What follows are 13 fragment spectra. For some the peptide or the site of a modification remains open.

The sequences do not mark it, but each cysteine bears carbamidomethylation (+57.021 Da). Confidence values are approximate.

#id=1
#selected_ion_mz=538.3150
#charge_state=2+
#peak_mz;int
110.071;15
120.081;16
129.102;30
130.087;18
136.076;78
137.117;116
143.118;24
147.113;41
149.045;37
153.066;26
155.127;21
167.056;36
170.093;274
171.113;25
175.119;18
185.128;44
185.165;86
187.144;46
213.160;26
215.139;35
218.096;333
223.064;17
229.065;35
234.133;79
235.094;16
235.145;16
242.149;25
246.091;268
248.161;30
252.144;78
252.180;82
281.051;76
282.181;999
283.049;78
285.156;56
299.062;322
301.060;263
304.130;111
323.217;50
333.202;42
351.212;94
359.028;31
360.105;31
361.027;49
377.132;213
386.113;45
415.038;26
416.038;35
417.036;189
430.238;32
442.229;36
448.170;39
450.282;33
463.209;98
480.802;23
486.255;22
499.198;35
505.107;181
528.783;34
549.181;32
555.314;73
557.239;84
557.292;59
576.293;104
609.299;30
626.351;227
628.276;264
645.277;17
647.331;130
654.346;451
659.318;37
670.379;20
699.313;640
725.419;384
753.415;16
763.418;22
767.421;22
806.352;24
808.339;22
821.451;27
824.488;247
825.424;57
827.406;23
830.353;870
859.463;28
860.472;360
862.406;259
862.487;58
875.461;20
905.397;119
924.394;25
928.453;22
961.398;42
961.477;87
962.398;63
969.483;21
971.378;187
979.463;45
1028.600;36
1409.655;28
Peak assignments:
185.13 y1
242.15 y2
442.23 y4
555.31 y5
626.35 y6
725.42 y7
824.49 y8
480.80 y9 2+
252.14 b2
351.21 b3
450.28 b4
234.13 b2-H2O
333.20 b3-H2O
323.22 a3
Best candidate: DK[Label:13C(6)15N(2)]VVALAEGR[Label:13C(6)15N(4)]
P(correct): 90%
Could also be: none found
Formula: C33[13C]12H80N8[15N]6O15
Calculated monoisotopic mass: 1074.6152 Da
Share of listed intensity explained: 14%
Cleavages seen: 8 of 9

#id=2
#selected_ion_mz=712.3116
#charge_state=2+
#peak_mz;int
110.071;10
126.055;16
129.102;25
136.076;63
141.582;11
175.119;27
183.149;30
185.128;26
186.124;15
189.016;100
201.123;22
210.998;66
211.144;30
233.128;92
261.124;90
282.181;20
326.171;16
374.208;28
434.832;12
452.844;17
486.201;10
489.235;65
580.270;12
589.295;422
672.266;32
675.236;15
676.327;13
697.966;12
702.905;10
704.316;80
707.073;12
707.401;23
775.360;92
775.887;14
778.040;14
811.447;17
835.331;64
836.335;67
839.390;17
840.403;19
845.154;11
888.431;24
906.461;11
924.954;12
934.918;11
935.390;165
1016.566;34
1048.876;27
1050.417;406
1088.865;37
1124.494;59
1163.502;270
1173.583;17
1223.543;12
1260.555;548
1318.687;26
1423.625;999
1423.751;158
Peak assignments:
175.12 y1
589.30 y5
704.32 y6
775.36 y7
935.39 y8
1050.42 y9
1163.50 y10
1260.56 y11
261.12 b2
374.21 b3
489.24 b4
835.33 b7
233.13 a2
1423.63 parent
183.15 PL-CO internal
211.14 PL internal
326.17 PLN[Deamidated] internal
486.20 PLN[Deamidated]C internal
672.27 PLN[Deamidated]CAD internal
136.08 immonium Y
836.34 b7 M+1
Best candidate: YPLN[Deamidated]CADPTSER
P(correct): 99%
Could also be: none found
Formula: C59H90N16O23S
Calculated monoisotopic mass: 1422.6085 Da
Share of listed intensity explained: 79%
Cleavages seen: 8 of 11

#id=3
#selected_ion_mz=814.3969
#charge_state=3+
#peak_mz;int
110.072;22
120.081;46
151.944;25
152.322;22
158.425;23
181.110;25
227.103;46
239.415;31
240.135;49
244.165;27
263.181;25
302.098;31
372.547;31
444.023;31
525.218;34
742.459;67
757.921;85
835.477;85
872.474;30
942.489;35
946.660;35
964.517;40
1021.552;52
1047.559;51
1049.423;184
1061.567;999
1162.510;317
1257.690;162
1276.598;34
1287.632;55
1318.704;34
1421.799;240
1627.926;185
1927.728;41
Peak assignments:
835.48 y6
964.52 y7
1061.57 y8
120.08 immonium F
Best candidate: VFIM[Oxidation]DNCEELIPEYLNFIR[Label:13C(6)15N(4)]
P(correct): 60%
Could also be: none found

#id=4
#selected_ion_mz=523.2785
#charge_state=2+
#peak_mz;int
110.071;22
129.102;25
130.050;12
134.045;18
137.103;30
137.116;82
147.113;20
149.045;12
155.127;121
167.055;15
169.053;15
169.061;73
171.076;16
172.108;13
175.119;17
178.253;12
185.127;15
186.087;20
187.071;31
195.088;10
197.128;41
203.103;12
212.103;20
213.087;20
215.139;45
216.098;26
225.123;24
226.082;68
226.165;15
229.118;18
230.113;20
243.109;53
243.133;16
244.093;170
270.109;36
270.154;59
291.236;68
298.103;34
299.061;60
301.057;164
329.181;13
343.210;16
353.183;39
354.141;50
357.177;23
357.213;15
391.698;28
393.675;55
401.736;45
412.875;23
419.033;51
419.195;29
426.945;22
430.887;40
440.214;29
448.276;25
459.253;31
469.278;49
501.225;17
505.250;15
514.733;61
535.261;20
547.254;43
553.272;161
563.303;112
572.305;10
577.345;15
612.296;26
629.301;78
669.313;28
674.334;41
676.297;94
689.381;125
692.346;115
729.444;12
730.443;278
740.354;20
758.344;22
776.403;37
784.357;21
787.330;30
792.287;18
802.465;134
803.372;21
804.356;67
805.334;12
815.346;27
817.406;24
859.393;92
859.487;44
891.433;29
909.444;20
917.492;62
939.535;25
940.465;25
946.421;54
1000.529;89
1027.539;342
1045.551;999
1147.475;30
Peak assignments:
155.13 y1
291.24 y2
730.44 y6
859.49 y7
187.07 b2
891.43 b8
137.12 y1-H2O
357.21 y6-NH3 2+
169.06 b2-H2O
298.10 b3-H2O
1045.55 parent
Best candidate: EGEPNLDK[Label:13C(6)15N(2)]K[Label:13C(6)15N(2)]
P(correct): 35%
Could also be: none found

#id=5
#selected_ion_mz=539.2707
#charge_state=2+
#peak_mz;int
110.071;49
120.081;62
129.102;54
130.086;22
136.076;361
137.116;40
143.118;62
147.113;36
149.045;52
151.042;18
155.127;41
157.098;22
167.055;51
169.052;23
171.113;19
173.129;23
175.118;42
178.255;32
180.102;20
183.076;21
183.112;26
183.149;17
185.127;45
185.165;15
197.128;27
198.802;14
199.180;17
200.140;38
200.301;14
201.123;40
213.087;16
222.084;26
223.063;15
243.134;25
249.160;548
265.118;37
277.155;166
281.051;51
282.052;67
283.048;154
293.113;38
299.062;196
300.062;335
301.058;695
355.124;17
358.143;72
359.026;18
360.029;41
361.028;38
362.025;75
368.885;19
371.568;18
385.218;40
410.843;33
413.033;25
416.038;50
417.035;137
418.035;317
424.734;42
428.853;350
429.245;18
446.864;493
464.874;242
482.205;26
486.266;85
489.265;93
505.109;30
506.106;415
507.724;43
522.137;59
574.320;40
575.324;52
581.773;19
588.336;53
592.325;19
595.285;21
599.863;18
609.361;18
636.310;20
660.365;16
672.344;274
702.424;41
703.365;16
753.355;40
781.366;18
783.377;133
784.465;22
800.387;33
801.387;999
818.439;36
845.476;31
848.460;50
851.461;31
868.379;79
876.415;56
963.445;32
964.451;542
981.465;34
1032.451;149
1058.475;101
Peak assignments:
155.13 y1
385.22 y3
486.27 y4
672.34 y5
801.39 y6
964.45 y7
277.16 b2
137.12 y1-H2O
783.38 y6-H2O
249.16 a2
136.08 immonium Y
Best candidate: LYEWTTEK[Label:13C(6)15N(2)]
P(correct): 99%
Could also be: none found
Formula: C44[13C]6H72N8[15N]2O16
Calculated monoisotopic mass: 1076.5270 Da
Share of listed intensity explained: 34%
Cleavages seen: 6 of 7

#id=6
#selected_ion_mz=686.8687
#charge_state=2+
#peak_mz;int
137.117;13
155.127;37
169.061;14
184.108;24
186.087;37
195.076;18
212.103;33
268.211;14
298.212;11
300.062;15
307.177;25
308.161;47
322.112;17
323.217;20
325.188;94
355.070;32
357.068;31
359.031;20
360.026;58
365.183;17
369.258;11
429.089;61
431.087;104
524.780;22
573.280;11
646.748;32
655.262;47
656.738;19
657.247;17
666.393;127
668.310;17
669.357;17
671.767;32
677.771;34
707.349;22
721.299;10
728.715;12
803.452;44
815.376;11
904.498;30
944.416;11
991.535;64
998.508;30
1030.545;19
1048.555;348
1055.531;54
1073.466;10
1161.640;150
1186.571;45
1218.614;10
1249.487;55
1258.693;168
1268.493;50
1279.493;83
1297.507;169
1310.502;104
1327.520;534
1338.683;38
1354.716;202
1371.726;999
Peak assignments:
155.13 y1
268.21 y2
369.26 y3
666.39 y6
803.45 y7
904.50 y8
991.54 y9
1048.56 y10
524.78 y10 2+
1161.64 y11
1258.69 y12
212.10 b2
325.19 b3
707.35 b7
1218.61 b12
137.12 y1-H2O
1030.55 y10-H2O
195.08 b2-NH3
307.18 b3-H2O
308.16 b3-NH3
365.18 b4-NH3
184.11 a2
Best candidate: NPLGSTHPEATLK[Label:13C(6)15N(2)]
P(correct): 99%
Could also be: none found
Formula: C53[13C]6H97N15[15N]2O20
Calculated monoisotopic mass: 1371.7238 Da
Share of listed intensity explained: 30%
Cleavages seen: 10 of 12

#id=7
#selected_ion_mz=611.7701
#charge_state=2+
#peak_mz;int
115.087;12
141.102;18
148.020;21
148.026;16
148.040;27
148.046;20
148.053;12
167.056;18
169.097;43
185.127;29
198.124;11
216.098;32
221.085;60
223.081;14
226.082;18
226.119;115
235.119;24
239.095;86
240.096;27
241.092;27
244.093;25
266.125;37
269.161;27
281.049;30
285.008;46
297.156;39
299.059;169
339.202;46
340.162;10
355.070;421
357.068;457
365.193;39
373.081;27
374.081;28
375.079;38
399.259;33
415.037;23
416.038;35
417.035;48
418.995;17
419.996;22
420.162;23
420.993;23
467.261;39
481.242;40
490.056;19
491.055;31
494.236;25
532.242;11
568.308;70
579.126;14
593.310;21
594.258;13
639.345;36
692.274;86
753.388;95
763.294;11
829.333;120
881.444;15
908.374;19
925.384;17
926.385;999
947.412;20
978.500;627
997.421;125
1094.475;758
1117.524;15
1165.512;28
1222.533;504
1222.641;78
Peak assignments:
185.13 y1
532.24 y4
692.27 y5
829.33 y6
926.39 y7
997.42 y8
1094.48 y9
1165.51 y10
226.12 b3
297.16 b4
908.37 y7-H2O
198.12 a3
269.16 a4
1222.53 parent
Best candidate: GAPAPHCEMSR[Label:13C(6)15N(4)]
P(correct): 99%
Could also be: none found
Formula: C42[13C]6H77N13[15N]4O16S2
Calculated monoisotopic mass: 1221.5258 Da
Share of listed intensity explained: 47%
Cleavages seen: 8 of 10

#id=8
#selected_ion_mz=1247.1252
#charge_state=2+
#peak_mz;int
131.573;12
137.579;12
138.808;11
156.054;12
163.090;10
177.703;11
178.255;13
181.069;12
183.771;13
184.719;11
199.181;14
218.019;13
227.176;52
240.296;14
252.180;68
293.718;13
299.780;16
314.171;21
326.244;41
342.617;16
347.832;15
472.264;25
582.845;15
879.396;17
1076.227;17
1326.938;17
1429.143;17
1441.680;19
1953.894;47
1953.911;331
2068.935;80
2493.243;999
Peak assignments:
252.18 y2
472.26 y4
879.40 y15 2+
1953.91 y17
2068.94 y18
227.18 b2
326.24 b3
199.18 a2
2493.24 parent
314.17 VVD internal
Best candidate: ILVVDPVTSEHELTCQAEGYPK[Label:13C(6)15N(2)]
P(correct): 90%
Could also be: none found
Formula: C103[13C]6H173N25[15N]2O37S
Calculated monoisotopic mass: 2492.2348 Da
Share of listed intensity explained: 83%
Cleavages seen: 7 of 21

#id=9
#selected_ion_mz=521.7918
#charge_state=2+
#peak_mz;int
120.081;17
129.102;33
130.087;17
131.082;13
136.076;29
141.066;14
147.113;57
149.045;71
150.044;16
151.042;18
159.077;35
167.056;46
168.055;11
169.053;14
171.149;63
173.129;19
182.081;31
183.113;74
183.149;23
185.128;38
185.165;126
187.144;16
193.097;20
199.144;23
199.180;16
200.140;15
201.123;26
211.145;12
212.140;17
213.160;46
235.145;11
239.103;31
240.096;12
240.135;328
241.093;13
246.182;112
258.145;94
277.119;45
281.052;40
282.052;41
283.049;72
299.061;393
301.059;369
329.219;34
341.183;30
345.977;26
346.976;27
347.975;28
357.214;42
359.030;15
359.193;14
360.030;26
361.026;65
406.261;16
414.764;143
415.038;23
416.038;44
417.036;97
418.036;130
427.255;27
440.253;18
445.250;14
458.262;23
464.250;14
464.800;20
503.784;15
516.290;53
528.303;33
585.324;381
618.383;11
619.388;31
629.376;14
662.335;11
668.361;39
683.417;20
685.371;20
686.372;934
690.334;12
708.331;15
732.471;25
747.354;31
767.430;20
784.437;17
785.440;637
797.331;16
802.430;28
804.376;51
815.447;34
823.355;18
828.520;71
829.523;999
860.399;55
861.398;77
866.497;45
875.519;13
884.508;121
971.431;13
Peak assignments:
185.13 y1
427.26 y3
528.30 y4
585.32 y5
686.37 y6
785.44 y7
884.51 y8
159.08 b2
258.15 b3
357.21 b4
458.26 b5
668.36 y6-H2O
767.43 y7-H2O
866.50 y8-H2O
141.07 b2-H2O
240.14 b3-H2O
440.25 b5-H2O
131.08 a2
329.22 a4
359.19 VTGT internal
Best candidate: GTVVTGTLER[Label:13C(6)15N(4)]
P(correct): 99%
Could also be: none found
Formula: C37[13C]6H77N9[15N]4O16
Calculated monoisotopic mass: 1041.5694 Da
Share of listed intensity explained: 40%
Cleavages seen: 7 of 9

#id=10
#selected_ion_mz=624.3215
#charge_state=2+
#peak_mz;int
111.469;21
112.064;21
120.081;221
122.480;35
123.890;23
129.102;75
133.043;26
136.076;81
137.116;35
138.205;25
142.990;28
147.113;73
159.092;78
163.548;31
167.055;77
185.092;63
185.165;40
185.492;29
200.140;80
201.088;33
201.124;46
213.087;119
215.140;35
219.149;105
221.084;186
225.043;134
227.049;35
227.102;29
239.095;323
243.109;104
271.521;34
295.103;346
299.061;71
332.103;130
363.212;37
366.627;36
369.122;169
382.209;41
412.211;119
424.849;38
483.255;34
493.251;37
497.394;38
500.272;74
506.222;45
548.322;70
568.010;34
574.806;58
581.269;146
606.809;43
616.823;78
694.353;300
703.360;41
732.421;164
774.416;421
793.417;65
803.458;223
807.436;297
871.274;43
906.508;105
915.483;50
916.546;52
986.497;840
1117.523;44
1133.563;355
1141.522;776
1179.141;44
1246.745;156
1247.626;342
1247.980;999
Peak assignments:
732.42 y6
803.46 y7
916.55 y8
332.10 b3
137.12 y1-H2O
133.04 a1
120.08 immonium F
Best candidate: CGNIASIMVFK[Label:13C(6)15N(2)]
P(correct): 30%
Could also be: none found

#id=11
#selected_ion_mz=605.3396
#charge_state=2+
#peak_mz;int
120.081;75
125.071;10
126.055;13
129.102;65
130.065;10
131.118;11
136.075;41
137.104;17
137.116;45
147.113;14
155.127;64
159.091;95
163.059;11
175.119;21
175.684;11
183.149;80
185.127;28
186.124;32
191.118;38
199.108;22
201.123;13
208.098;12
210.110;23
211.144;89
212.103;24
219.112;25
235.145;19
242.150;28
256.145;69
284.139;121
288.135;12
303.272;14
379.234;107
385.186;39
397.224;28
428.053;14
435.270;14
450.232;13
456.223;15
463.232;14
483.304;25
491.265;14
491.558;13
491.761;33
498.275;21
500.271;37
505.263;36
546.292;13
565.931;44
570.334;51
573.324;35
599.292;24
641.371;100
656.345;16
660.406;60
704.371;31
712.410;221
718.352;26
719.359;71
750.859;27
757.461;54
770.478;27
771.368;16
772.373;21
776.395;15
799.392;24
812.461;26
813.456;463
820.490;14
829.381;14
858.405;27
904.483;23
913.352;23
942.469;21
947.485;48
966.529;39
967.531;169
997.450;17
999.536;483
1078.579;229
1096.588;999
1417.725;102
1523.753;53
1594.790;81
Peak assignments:
155.13 y1
483.30 y4
570.33 y5
641.37 y6
712.41 y7
813.46 y8
999.54 y9
500.27 y9 2+
1096.59 y10
211.14 b2
397.22 b3
498.28 b4
942.47 b9
137.12 y1-H2O
491.27 y9-H2O 2+
491.76 y9-NH3 2+
1078.58 y10-H2O
183.15 a2
242.15 QL internal
256.15 PW-CO internal
284.14 PW internal
288.14 WT internal
385.19 PWT internal
456.22 PWTA internal
159.09 immonium W
Best candidate: IPWTAASSQLK[Label:13C(6)15N(2)]
P(correct): 99%
Could also be: none found
Formula: C49[13C]6H88N12[15N]2O16
Calculated monoisotopic mass: 1208.6645 Da
Share of listed intensity explained: 64%
Cleavages seen: 9 of 10

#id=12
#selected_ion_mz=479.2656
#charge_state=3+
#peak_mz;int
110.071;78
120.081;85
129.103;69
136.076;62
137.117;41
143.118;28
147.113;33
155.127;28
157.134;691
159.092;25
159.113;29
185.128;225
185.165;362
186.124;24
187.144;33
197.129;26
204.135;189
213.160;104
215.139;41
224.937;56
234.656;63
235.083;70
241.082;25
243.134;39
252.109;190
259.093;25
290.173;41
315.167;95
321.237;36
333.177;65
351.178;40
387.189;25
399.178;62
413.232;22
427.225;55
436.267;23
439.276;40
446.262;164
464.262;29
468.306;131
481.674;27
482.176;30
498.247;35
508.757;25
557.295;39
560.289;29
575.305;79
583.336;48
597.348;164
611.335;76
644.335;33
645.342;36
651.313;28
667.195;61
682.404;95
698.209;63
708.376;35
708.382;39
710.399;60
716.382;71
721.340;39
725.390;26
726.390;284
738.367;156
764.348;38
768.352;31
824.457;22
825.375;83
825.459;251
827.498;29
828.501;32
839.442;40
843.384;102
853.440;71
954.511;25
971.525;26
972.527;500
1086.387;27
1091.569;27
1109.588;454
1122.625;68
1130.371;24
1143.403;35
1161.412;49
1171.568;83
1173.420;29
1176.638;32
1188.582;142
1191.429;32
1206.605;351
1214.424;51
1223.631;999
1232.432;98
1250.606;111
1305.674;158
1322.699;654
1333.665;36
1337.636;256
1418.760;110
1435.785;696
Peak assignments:
185.13 y1
321.24 y2
468.31 y3
234.66 y3 2+
597.35 y4
726.39 y5
825.46 y6
413.23 y6 2+
972.53 y7
1109.59 y8
1223.63 y9
1322.70 y10
213.16 b2
464.26 b4
611.34 b5
710.40 b6
839.44 b7
290.17 y4-H2O 2+
708.38 y5-H2O
954.51 y7-H2O
1091.57 y8-H2O
1206.61 y9-NH3
1305.67 y10-NH3
185.17 a2
436.27 a4
583.34 a5
682.40 a6
1435.79 parent
241.08 EE-H2O internal
252.11 NH internal
259.09 EE internal
351.18 VNH internal
399.18 NHF internal
498.25 VNHF internal
110.07 immonium H
120.08 immonium F
Best candidate: LVNHFVEEFK[Label:13C(6)15N(2)]R[Label:13C(6)15N(4)]
P(correct): 99%
Could also be: none found
Formula: C54[13C]12H100N12[15N]6O17
Calculated monoisotopic mass: 1434.7739 Da
Share of listed intensity explained: 60%
Cleavages seen: 10 of 10

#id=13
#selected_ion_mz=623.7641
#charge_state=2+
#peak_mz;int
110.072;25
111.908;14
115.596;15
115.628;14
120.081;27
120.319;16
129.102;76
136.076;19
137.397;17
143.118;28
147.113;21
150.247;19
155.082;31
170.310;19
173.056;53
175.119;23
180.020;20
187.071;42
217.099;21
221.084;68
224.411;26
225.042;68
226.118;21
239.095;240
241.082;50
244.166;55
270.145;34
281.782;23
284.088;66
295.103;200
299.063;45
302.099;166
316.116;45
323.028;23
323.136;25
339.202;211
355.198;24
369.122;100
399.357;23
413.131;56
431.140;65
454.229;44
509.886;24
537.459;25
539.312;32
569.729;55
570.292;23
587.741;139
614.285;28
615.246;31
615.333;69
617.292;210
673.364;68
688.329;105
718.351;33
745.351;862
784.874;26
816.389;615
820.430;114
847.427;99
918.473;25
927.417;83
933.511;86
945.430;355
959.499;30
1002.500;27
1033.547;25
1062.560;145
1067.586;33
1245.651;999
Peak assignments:
339.20 y3
454.23 y4
617.29 y5
688.33 y6
745.35 y7
816.39 y8
945.43 y9
173.06 b2
302.10 b3
431.14 b4
927.42 y9-H2O
284.09 b3-H2O
413.13 b4-H2O
615.25 parent-NH3 2+
155.08 GP internal
187.07 GE internal
316.12 GEE internal
136.08 immonium Y
Best candidate: DGEEAGAYDGPR[Label:13C(6)15N(4)]
P(correct): 99%
Could also be: none found
Formula: C44[13C]6H73N11[15N]4O22
Calculated monoisotopic mass: 1245.5137 Da
Share of listed intensity explained: 47%
Cleavages seen: 8 of 11

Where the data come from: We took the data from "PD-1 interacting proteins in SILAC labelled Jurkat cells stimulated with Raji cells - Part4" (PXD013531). The biological material was derived from Homo sapiens. The enzyme used for digestion was trypsin. MS/MS acquired on Orbitrap Fusion Lumos. Fragments with a clear isotope pattern were recalculated as singly charged ions.